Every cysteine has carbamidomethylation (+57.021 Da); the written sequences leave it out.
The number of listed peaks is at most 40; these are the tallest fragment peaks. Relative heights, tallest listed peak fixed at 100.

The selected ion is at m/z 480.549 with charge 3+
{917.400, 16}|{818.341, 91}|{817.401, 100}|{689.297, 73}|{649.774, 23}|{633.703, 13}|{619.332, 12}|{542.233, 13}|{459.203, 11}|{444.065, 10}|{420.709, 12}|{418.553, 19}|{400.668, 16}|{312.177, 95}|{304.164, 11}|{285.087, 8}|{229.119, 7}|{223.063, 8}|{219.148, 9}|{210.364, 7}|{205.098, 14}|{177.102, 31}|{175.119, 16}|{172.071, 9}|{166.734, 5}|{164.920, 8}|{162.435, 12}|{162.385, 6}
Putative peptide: NGFGFVEFDDHR
Chance of being right: 99%
Alternative assignments: -
Modified residues: none
Formula: C65H86N18O20
Explained intensity: 57%
Backbone bonds with an ion: 7 of 11
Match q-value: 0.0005
Measured neutral mass: 1438.625 Da
Peak labels: y1+ = 175.119, y2+ = 312.177, y4+ = 542.233, y5+ = 689.297, y6+ = 818.341, y7+ = 917.400, y7++ = 459.203, b2+ = 172.071, y3-H2O++ = 205.098, y6-H2O++ = 400.668, int(VE) = 229.119, int(GFV) = 304.164

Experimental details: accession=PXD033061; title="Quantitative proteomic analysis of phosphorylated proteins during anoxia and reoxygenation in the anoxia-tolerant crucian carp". The sample is from Carassius carassius. Experimental condition: material: brain; extract: phosphopeptides (TiO2 enrichment). The protein sample was treated with trypsin for digestion. Data acquired on Q Exactive.